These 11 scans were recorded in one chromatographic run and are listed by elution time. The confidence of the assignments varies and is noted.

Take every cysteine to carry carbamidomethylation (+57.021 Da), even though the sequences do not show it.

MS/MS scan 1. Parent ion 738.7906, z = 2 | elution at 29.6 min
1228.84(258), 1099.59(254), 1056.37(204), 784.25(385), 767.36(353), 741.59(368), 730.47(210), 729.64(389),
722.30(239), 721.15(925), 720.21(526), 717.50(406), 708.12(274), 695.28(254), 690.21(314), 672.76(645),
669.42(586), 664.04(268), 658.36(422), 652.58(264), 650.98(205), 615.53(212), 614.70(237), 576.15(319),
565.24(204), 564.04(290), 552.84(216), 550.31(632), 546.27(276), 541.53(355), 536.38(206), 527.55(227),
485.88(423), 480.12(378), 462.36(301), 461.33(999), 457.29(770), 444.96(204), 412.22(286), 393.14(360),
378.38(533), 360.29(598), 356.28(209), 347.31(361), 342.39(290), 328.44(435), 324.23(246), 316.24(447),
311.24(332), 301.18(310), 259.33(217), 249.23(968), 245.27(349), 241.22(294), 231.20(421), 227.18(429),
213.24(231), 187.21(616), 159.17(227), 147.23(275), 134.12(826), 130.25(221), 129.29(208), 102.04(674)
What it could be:
* [Carbamyl]-KREPDDEGEEDD [likely, 65%]
* K[Carbamyl]REPDDEGEEDD [long shot, 20%]
These differ only in where the modification sits.
Source protein: Acidic leucine-rich nuclear phosphoprotein 32 family member A (Anp32a, O35381) | Location: 236-247 | Organism: Mus musculus
What each peak is, taking the likeliest candidate: 249.23 = y2; 134.12 = y1; 457.29 = b3; 669.42 = b5; 378.38 = y3; 328.44 = b2; 729.64 = p-H2O²⁺; 784.25 = b6; 311.24 = b2-NH3; 564.04 = y5; 546.27 = y5-H2O; 652.58 = b5-NH3; 1099.59 = b9; 536.38 = b4-H2O

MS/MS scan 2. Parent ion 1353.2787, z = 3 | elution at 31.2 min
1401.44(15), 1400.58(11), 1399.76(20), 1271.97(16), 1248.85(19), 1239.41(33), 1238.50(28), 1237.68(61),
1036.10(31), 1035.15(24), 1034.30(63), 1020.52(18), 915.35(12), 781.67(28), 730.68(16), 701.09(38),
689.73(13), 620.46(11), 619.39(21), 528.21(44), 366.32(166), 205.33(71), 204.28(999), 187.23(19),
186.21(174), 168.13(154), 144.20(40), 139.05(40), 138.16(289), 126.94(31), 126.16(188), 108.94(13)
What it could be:
* VLDGPLTDSMEAVAFNKHYQINDIYSCSWGPDDDGK [long shot, 25%]
* SEAACVAAGPGIRCLWDTQSSRCTSWELATEEQ[Deamidated]AEK via the M+2 peak [long shot, 10%]
* SEAACVAAGPGIRCLWDTQ[Deamidated]SSRCTSWELATEEQAEK via the M+2 peak [long shot, 10%]
* SEAACVAAGPGIRCLWDTQSSRCTSWELATEEQAEK via the M+3 peak [long shot, 5%]
What each peak is, taking the likeliest candidate: 204.28 = y2; 186.21 = y2-H2O; 1036.10 = b19-H2O²⁺; 1399.76 = b14; 1400.58 = b14 iso1

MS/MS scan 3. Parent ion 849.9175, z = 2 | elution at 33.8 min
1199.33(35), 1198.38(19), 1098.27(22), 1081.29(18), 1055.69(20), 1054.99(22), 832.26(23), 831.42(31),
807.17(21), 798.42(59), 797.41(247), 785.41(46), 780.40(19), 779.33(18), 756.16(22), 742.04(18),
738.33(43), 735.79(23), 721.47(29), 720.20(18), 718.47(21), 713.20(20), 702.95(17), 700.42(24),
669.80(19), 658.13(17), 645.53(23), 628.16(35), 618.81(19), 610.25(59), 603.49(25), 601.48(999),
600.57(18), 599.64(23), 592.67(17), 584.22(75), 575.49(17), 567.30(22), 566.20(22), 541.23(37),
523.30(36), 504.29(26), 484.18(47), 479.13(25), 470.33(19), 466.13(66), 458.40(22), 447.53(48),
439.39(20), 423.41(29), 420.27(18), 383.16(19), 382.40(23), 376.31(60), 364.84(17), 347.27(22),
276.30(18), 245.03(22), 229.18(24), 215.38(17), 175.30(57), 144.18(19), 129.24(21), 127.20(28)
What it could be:
* [Carbamyl]-KGGGGTGSGAEPVPGASNR [toss-up, 60%]
* K[Carbamyl]GGGGTGSGAEPVPGASNR [long shot, 25%]
These differ only in where the modification sits.
Source protein: Protein unc-119 homolog A (Unc119, Q9Z2R6) | Location: 5-23 | Organism: Mus musculus
What each peak is, taking the likeliest candidate: 601.48 = y6; 797.41 = y8; 376.31 = y3; 798.42 = y8 iso1; 175.30 = y1; 484.18 = b6-NH3; 541.23 = b7-NH3; 504.29 = y5; 229.18 = b2; 700.42 = y7; 382.40 = b5-H2O; 645.53 = b8

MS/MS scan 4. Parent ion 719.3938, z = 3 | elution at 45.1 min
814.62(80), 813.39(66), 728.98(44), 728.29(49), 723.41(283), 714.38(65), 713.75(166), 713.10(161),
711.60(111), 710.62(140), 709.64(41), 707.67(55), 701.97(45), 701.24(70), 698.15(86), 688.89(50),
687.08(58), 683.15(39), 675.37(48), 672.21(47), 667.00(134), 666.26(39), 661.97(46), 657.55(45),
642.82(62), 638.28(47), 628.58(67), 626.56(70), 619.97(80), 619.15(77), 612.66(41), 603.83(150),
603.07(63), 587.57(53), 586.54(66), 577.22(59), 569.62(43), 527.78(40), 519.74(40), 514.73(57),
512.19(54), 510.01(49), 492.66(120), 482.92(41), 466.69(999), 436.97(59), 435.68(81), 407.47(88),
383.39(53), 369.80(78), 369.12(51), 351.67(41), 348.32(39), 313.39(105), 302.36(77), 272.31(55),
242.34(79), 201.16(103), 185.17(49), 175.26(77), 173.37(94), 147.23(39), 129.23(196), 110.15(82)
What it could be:
* KLASQGDSIGSQLGPIHPPPR via the M+1 peak [likely, 80%]
* KLASQ[Deamidated]GDSIGSQLGPIHPPPR [long shot, 10%]
The extra dalton could be deamidation or an isotope peak.
Source protein: Far upstream element-binding protein 2 (Khsrp, Q3U0V1) | Location: 123-143 | Organism: Mus musculus
What each peak is, taking the likeliest candidate: 492.66 = y9²⁺; 313.39 = b3; 407.47 = y7²⁺; 110.15 = imm(H); 814.62 = y16²⁺; 242.34 = b2; 175.26 = y1; 628.58 = y12²⁺; 272.31 = y2; 383.39 = b4-NH3

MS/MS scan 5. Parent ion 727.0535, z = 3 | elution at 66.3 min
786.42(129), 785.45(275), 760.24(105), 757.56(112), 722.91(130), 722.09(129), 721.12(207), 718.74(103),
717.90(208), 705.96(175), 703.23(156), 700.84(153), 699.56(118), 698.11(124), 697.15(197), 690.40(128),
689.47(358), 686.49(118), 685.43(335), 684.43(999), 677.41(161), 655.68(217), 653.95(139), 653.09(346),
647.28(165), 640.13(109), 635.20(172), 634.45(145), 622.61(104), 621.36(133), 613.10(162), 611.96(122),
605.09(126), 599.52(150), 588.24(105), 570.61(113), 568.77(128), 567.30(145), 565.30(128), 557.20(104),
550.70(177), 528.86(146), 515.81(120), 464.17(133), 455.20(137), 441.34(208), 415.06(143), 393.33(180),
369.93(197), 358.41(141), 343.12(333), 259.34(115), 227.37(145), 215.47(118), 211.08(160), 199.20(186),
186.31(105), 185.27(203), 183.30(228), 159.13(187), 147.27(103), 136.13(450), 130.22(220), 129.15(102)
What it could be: unassigned

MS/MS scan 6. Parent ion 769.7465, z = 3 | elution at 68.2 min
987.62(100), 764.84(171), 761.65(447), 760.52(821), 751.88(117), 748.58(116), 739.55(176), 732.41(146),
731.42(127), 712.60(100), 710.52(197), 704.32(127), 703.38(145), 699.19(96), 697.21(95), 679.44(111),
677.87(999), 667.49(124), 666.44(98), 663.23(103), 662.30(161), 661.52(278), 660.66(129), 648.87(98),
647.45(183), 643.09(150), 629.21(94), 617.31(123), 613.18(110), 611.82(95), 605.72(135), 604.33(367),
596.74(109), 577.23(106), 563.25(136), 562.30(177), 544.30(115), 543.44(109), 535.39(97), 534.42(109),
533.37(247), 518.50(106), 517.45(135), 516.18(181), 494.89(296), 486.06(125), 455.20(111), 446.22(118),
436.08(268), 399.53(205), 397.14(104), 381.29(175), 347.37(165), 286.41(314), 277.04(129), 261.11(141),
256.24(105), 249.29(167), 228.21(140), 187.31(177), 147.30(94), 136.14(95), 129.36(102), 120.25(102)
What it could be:
* EGVLYVGSK[Carbamyl]TSGVVQGVASVAEK [very likely, 90%]
Modified residues: carbamylation on K9 | Elemental formula: C100H167N27O35 | Monoisotopic mass: 2306.2118 Da | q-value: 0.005 | Source protein: Beta-synuclein (Sncb, Q91ZZ3) | Location: 35-57 | Organism: Mus musculus
What each peak is: 760.52 = y8; 761.65 = y8 iso1; 604.33 = y6; 286.41 = b3; 661.52 = b6; 533.37 = y5; 399.53 = b4; 710.52 = b14²⁺; 187.31 = b2; 562.30 = b5; 347.37 = y3; 703.38 = y7; 446.22 = y4; 534.42 = y5 iso1; 987.62 = y10; 666.44 = y14²⁺; 136.14 = imm(Y); 147.30 = y1

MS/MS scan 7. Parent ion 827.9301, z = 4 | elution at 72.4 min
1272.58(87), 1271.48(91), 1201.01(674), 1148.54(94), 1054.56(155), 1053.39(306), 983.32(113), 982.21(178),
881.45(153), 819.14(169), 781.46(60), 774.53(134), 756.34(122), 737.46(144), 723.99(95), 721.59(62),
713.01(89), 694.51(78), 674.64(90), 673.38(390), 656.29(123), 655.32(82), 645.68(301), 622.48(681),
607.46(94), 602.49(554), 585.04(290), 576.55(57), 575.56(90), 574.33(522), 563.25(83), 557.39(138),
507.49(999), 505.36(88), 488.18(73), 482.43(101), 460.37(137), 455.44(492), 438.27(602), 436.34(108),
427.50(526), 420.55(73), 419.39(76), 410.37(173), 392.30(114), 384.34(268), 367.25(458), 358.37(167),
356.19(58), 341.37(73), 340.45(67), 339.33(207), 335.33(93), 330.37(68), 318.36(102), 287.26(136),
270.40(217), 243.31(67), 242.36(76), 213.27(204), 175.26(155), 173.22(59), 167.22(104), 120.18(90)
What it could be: no reliable match

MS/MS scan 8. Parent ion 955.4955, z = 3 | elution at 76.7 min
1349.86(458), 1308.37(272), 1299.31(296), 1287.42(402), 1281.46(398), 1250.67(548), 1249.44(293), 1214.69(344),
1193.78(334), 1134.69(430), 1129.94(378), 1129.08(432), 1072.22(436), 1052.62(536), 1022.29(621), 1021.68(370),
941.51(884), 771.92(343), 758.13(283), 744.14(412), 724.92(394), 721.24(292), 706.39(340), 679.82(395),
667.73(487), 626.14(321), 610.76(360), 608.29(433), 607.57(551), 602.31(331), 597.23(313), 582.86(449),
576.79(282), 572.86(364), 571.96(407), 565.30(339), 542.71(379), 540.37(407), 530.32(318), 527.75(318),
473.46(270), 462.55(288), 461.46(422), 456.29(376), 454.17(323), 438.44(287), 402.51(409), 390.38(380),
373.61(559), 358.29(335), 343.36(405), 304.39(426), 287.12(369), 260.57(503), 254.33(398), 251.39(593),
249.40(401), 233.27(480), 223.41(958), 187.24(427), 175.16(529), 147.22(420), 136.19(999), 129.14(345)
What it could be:
* YSADK[Carbamyl]DVVVLTSGHTGGVAEDIAYILK [very likely, 90%]
Modified residues: carbamylation on K5 | Elemental formula: C127H202N32O43 | Monoisotopic mass: 2863.4604 Da | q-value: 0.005
What each peak is: 136.19 = imm(Y); 1022.29 = y20²⁺; 251.39 = b2; 373.61 = y3; 607.57 = y5; 260.57 = y2; 1349.86 = y13; 608.29 = b5; 1134.69 = y10; 461.46 = b8²⁺; 147.22 = y1; 744.14 = y14²⁺; 129.14 = y1-H2O; 1214.69 = y23²⁺

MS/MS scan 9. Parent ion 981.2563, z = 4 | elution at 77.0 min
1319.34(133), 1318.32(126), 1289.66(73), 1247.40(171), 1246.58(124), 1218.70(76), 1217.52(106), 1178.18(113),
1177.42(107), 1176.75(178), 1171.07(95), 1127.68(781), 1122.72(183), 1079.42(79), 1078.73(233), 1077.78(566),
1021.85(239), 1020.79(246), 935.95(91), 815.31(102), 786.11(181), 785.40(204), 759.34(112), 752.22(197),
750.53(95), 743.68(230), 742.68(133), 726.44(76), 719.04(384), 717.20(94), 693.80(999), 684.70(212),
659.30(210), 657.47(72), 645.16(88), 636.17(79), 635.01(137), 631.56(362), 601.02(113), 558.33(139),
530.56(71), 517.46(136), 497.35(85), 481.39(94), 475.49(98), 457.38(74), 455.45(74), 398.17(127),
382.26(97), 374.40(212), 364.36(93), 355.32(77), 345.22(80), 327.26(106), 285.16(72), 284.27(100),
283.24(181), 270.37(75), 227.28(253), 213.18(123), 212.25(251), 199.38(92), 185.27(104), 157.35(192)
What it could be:
* ALPEFTGVQTQDPNAVVIGLAPEHFHYQLLNQAFR via the M+1 peak [toss-up, 50%]
* ALPEFTGVQTQDPN[Deamidated]AVVIGLAPEHFHYQLLNQAFR [long shot, 20%]
What each peak is, taking the likeliest candidate: 1077.78 = y18²⁺; 719.04 = y18³⁺ or y11²⁺; 659.30 = b6; 1176.75 = y20²⁺; 558.33 = b5; 1246.58 = y33³⁺; 185.27 = b2; 815.31 = b8; 1171.07 = y31³⁺ or b32-H2O³⁺; 935.95 = y15²⁺; 1289.66 = y10

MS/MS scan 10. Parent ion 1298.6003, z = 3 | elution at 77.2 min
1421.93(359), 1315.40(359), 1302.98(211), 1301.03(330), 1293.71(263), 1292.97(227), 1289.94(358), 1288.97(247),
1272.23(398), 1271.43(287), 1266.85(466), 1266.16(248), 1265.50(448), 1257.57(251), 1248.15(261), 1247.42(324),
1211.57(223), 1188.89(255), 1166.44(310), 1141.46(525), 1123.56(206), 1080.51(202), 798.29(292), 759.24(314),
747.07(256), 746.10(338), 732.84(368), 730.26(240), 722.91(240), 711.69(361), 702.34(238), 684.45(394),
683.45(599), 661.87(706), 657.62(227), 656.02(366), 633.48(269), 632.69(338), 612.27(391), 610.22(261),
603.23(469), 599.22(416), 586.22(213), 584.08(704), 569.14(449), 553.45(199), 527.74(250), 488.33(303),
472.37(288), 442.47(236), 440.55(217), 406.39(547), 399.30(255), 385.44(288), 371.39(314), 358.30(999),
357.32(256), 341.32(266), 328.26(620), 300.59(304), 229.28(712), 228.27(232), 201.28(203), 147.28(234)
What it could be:
* VQAEHSESGQLVGVDLSTGEPMVAAEMGVWDNYCVK via the M+1 peak [likely, 75%]
* VQAEHSESGQLVGVDLSTGEPMVAAEMGVWDN[Deamidated]YCVK [long shot, 10%]
Source protein: T-complex protein 1 subunit zeta (Cct6a, P80317) | Location: 466-501 | Organism: Mus musculus
What each peak is, taking the likeliest candidate: 661.87 = b13²⁺; 584.08 = b11²⁺; 683.45 = y5; 406.39 = y3; 569.14 = y4; 1265.50 = y35³⁺ or b12; 711.69 = b14²⁺; 1421.93 = b14; 1247.42 = b25²⁺; 798.29 = y6; 1271.43 = y10; 147.28 = y1; 228.27 = b2; 1211.57 = b24²⁺; 1302.98 = b26-H2O²⁺; 1123.56 = y9-NH3

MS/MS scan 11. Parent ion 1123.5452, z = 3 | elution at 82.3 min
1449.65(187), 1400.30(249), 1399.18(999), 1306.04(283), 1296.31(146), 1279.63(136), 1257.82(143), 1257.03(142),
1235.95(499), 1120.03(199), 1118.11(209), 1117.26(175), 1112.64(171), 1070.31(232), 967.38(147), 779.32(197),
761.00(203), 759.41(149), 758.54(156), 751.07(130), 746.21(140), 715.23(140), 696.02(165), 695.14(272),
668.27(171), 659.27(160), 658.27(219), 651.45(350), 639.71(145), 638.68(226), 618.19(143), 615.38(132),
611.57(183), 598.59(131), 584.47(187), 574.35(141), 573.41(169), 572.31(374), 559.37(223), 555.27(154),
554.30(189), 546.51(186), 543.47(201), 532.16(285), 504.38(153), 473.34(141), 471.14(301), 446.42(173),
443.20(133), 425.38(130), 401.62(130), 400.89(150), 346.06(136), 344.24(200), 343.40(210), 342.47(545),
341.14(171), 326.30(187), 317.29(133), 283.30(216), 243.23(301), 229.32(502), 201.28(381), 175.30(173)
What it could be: unidentified

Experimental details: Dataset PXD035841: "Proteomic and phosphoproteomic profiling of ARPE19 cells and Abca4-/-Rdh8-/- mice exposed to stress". Species in the dataset: Homo sapiens and Mus musculus. Experimental condition: genotype: Abca4-/-Rdh8-/- double knockout; material: retina. Proteins were digested with trypsin. Instrument = Orbitrap Fusion Lumos; fragmentation = HCD. Fragment tolerance: 0.5 m/z.